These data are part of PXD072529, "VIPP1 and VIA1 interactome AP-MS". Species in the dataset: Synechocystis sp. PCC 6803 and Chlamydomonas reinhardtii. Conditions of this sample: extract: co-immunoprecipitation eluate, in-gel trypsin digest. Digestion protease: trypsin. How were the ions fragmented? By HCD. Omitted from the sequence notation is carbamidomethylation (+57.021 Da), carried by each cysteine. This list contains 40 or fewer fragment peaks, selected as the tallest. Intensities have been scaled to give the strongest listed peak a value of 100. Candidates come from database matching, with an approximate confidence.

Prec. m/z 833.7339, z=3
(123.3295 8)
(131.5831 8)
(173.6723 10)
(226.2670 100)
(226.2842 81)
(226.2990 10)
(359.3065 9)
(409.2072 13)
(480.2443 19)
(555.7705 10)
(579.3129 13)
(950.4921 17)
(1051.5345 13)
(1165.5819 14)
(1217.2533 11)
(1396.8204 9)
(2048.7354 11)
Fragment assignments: y3 (409.2072) | y4 (480.2443) | y5 (579.3129) | y9 (950.4921) | y10 (1051.5345) | y11 (1165.5819)
What it could be:
  TSQQIQEMMSGLNTSNAVVAFDK 90%
Theoretical neutral mass: 2498.1781 Da
Matched intensity: 25%
Cleavages seen: 6 of 22
Organism: Chlamydomonas reinhardtii